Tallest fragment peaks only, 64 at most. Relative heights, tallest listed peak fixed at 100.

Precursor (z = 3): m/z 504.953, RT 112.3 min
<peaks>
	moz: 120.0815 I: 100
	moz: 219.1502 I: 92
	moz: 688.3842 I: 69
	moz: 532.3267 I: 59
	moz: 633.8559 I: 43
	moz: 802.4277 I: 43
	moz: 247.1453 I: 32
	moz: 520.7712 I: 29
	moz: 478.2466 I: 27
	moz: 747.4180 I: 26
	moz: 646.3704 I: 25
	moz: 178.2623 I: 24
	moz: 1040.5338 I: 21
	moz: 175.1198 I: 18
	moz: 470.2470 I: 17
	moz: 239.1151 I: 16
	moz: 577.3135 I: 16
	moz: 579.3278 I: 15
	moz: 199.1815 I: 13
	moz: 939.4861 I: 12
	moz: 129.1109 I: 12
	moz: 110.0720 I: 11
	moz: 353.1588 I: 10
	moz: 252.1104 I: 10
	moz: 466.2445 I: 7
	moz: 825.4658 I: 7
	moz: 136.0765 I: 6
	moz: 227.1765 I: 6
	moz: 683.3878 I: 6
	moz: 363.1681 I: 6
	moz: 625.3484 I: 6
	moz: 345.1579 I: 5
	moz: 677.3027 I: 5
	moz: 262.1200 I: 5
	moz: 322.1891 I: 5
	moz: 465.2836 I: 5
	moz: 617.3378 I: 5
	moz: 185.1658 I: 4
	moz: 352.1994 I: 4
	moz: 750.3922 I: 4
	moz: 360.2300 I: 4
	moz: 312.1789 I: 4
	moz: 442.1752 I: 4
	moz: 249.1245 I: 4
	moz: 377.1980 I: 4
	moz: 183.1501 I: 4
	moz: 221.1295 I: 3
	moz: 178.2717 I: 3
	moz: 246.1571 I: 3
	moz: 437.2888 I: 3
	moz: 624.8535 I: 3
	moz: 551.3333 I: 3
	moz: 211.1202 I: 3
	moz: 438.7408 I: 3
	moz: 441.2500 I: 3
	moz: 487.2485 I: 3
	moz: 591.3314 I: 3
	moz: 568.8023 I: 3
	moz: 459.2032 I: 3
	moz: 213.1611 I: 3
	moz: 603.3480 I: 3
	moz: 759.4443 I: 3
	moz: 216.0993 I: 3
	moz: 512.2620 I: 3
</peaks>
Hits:
#1 FVIITHNPITMAR (0.99)
Modified residues: none | Chemical formula: C69H113N19O17S | Calculated monoisotopic mass: 1511.8283 Da | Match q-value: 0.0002 | Precursor neutral mass: 1511.837 Da | Order not shown by the fragments: none
Ion assignments:
  175.12 y1 +R
  246.16 y2 +A
  377.20 y3 +M
  478.25 y4 +T
  591.33 y5 +I
  688.38 y6 +P
  802.43 y7 +N
  939.49 y8 +H
  470.25 y8^2+
  1040.53 y9 +T
  520.77 y9^2+
  577.31 y10^2+ +I
  633.86 y11^2+ +I
  683.39 y12^2+ +V
  247.15 b2 +FV
  360.23 b3 +I
  825.47 b7
  512.26 y9-17^2+
  568.80 y10-17^2+
  624.85 y11-18^2+
  625.35 b11-18^2+
  219.15 a2
  185.17 int(VI-28)
  199.18 int(II-28)
  211.12 int(TH-28)
  213.16 int(VI)
  227.18 int(II)
  239.12 int(TH)
  252.11 int(HN)
  352.20 int(ITH)
  353.16 int(THN)
  465.28 int(IITH)
  466.24 int(ITHN)
  110.07 imm H
  120.08 imm F
Probable co-eluting peptide: GGFTNPLFR (2+), giving b3 262.12, y2 322.19, b4 363.17, y4 532.33, y5 646.37, y6 747.42

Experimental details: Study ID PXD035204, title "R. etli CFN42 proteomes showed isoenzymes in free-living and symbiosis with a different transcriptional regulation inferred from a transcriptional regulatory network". The sample is from Rhizobium etli CFN 42. Recorded for this sample: strain: CFN42; material: bacteroids from root nodules; setting: symbiosis with Phaseolus vulgaris; time: 18 days post-inoculation. The proteins had been digested by trypsin. Instrument used: LTQ. Fragmentation used: HCD.